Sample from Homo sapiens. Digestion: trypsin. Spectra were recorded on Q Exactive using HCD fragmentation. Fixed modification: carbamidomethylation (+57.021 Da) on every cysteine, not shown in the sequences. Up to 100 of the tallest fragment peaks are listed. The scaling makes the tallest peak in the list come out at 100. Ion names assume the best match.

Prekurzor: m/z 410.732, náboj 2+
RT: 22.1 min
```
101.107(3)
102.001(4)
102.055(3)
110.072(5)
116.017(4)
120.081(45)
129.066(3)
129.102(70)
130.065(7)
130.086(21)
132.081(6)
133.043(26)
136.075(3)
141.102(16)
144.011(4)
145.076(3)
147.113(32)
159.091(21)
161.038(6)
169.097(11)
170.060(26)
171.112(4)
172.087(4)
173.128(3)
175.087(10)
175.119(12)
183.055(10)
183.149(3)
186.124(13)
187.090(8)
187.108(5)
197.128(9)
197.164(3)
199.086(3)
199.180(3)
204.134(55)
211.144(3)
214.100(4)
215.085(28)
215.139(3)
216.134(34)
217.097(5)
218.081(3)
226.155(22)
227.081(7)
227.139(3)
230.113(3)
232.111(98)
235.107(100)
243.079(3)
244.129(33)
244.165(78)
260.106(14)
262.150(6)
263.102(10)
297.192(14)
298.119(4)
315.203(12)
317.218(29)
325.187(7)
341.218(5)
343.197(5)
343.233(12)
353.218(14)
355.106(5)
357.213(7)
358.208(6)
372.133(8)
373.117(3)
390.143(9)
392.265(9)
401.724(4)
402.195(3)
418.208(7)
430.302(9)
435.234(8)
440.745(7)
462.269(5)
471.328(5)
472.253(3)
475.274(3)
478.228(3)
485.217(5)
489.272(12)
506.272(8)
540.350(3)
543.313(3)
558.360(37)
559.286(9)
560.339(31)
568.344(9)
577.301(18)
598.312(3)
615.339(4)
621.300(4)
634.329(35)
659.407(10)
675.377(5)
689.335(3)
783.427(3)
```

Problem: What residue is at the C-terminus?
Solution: Lysine (K)

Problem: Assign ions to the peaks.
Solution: y1 +K = 147.113, y2 +P = 244.165, y3 +V = 343.233, y4 +K = 471.328, y5 +S = 558.360, y6++ +F = 353.218, b2 +DF = 263.102, b4 +SK = 478.228, b5 +V = 577.301, y1-H2O = 129.102, y1-NH3 = 130.086, y2-H2O = 226.155, y2-NH3 = 227.139, y5-H2O = 540.350, b5-H2O = 559.286, a2 = 235.107, prec-H2O++ = 401.724, int(SKV-H2O) = 297.192, int(SKV) = 315.203, int(FSKV) = 462.269, imm. K = 101.107, imm. F = 120.081

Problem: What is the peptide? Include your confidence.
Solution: DFSKVPK (confident, 99%)

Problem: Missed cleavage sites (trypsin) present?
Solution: n = 1; after K4.

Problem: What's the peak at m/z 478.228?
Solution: Peak m/z 478.228 -> b4: the first 4 residues (DFSK), charge 1+.